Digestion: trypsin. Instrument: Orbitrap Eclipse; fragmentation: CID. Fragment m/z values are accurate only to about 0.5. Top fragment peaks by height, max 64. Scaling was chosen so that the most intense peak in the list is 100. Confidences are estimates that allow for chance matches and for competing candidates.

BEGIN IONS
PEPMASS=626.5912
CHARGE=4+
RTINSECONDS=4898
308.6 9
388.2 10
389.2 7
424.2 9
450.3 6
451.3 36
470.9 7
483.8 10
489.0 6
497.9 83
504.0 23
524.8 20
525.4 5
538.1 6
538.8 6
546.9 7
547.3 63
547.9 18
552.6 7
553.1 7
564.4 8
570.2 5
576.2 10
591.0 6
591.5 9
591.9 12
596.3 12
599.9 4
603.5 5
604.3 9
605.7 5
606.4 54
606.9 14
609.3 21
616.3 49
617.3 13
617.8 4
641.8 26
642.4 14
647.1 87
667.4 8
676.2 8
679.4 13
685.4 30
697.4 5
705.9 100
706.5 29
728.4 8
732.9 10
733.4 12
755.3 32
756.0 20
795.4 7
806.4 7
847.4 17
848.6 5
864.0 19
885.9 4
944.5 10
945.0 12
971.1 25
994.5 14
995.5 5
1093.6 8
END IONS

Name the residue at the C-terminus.
Arginine, i.e. R.

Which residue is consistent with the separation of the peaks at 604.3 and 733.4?
Difference 129.1, in line with glutamate (E) (residue mass 129.0).

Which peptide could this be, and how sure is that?
- [+304.2071]-DALENFVQAYK[+304.2071]PDAASR | near certain, 99%

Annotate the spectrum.
705.9 y10^2, 647.1 b9^2, 606.4 y8^2, 616.3 y6, 755.3 y11^2, 641.8 y9^2, 504.0 y11^3, 524.8 y7^2, 847.4 b5, 994.5 b6, 617.3 y6 iso1, 733.4 b4, 945.0 b11^2, 576.2 a3, 308.6 y6^2, 604.3 b3, 1093.6 b7, 728.4 b10^2, 848.6 b5 iso1, 995.5 b6 iso1, 885.9 y13^2

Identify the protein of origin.
ATP synthase subunit alpha (atpA, A0A291QG55), residues 13 to 29.

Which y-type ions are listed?
y6, y7, y8, y9, y10, y11 and y13.

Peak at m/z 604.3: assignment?
The peak at m/z 604.3 belongs to b3, i.e. the first 3 residues (DAL), charge 1+.